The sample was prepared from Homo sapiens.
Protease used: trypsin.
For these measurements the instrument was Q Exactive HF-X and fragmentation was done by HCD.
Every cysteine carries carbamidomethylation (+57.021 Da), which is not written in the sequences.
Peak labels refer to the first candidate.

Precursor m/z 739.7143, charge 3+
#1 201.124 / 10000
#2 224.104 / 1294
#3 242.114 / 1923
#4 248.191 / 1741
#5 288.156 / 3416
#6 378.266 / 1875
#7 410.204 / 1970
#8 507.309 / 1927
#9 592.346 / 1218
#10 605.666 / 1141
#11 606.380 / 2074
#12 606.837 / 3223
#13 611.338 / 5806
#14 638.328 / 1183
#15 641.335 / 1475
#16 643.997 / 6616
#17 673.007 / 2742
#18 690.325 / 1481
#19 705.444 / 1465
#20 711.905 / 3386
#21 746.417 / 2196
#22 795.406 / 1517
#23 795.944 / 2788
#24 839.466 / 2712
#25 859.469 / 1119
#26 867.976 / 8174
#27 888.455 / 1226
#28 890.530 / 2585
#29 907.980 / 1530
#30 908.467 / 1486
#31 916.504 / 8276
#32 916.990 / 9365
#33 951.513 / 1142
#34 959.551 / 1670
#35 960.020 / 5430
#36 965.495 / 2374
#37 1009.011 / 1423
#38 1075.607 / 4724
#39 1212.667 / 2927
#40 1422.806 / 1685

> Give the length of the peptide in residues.
Number of residues: 21.

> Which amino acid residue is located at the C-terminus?
It is lysine (K).

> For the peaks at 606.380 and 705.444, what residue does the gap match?
Delta = 99.064; match: valine (V) (residue mass 99.068).

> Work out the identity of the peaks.
378.266 y3 +NLK(+4)
507.309 y4 +E
606.380 y5 +V
705.444 y6 +V
890.530 y8 +GQ
1075.607 y10 +GQ
1212.667 y11 +H
606.837 y11²⁺
1422.806 y13 +PI
711.905 y13²⁺
795.406 y14²⁺ +S(ph)
888.455 y16²⁺ +SV
965.495 y18²⁺ +PG
643.997 y18³⁺
1009.011 y19²⁺ +S
673.007 y19³⁺
201.124 b2 +TV
288.156 b3 +S
746.417 y14-H3PO4²⁺
795.944 y15-H3PO4²⁺
839.466 y16-H3PO4²⁺
867.976 y17-H3PO4²⁺
916.504 y18-H3PO4²⁺
960.020 y19-H3PO4²⁺
224.104 internal SPG-H2O
242.114 internal SPG

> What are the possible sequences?
TVSPGSVS(ph)PIHGQGQVVENLK(+4)
How sure: high, 99%
Not ruled out: none found